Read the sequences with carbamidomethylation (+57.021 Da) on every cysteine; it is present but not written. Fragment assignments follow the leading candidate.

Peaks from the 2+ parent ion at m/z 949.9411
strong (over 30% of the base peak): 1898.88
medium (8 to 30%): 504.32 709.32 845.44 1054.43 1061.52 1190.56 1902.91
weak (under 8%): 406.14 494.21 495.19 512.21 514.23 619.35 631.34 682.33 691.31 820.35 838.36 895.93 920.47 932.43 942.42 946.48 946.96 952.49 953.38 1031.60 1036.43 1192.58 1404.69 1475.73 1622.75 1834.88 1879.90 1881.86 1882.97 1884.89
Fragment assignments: 504.32 = y4 | 619.35 = y5 +D | 845.44 = y7 +PE | 946.48 = y8 +T | 1061.52 = y9 +D | 1190.56 = y10 +E | 1404.69 = y11 +K(hib) | 1475.73 = y12 +A | 1622.75 = y13 +M(ox) | 495.19 = b4 | 709.32 = b5 +K(hib) | 838.36 = b6 +E | 953.38 = b7 +D | 1054.43 = b8 +T | 406.14 = b3-H2O | 691.31 = b5-H2O | 820.35 = b6-H2O | 1036.43 = b8-H2O | 1898.88 = p
Match: EFM(ox)AK(hib)EDTPEDPLFK
Reliability: strong, 90%
Modifications: oxidation on M3 and hydroxyisobutyrylation on K5
Calculated monoisotopic mass: 1897.8655 Da
Matched intensity: 78%
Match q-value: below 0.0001
Neutral mass: 1897.868 Da
Order taken from the database: E1-F2, P9-E10, P12-K15

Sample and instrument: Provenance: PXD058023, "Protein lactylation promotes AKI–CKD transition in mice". Derived from Mus musculus. Sample details: material: kidney. Enzyme: trypsin. Run on timsTOF Pro. Fragment peaks have been charge-reduced to 1+ wherever their charge could be determined.